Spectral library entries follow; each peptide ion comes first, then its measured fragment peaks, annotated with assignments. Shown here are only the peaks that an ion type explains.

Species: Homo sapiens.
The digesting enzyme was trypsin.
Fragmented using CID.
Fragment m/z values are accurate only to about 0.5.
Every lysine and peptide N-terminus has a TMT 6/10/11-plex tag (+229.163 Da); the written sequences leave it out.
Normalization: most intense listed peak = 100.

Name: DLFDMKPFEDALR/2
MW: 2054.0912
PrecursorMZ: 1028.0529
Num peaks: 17
359.32 28 y3+
458.28 10 b2+
668.51 83 y9++
720.41 89 b4+
721.37 34 b4+ M+1
847.46 40 y7+
856.15 100 y12++
1180.67 13 a6+
1204.72 11 y8+
1205.73 9 y8+ M+1
1208.69 29 b6+
1209.73 13 b6+ M+1
1335.84 89 y9+
1336.79 74 y9+ M+1
1450.85 10 y10+
1696.89 25 b10+
1697.95 25 b10+ M+1
Confidence: near certain, 99%